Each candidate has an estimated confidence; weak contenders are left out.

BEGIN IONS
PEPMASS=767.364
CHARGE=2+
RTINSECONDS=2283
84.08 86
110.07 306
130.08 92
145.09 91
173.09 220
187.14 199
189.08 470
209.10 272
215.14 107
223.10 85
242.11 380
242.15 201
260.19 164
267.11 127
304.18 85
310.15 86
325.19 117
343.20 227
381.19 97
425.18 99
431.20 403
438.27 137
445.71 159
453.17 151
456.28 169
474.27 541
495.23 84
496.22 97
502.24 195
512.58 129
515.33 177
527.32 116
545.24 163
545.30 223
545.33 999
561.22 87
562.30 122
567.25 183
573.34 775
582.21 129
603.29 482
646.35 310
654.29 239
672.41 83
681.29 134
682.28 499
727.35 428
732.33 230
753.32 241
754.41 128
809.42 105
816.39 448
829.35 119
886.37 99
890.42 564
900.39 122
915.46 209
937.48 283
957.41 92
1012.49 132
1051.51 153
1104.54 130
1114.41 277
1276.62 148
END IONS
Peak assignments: {"727.35": "y7", "890.42": "y8", "445.71": "y8++", "502.24": "y9++", "1104.54": "y10", "1276.62": "y12"}
Candidate sequences:
1. EQTATIYGDGSHVR | 90%
Mods: none | Calculated mass: 1532.7219 Da | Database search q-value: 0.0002 | Residues whose order the peaks leave open: E1-Q2, T3-A4, G8-R14

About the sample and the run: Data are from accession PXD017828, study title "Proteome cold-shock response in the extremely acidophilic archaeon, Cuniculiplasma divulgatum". Sample from Cuniculiplasma divulgatum. Recorded for this sample: strain: S5 (JCM 30642T); material: cells; medium: modified DSMZ medium 88. Proteolysis: trypsin.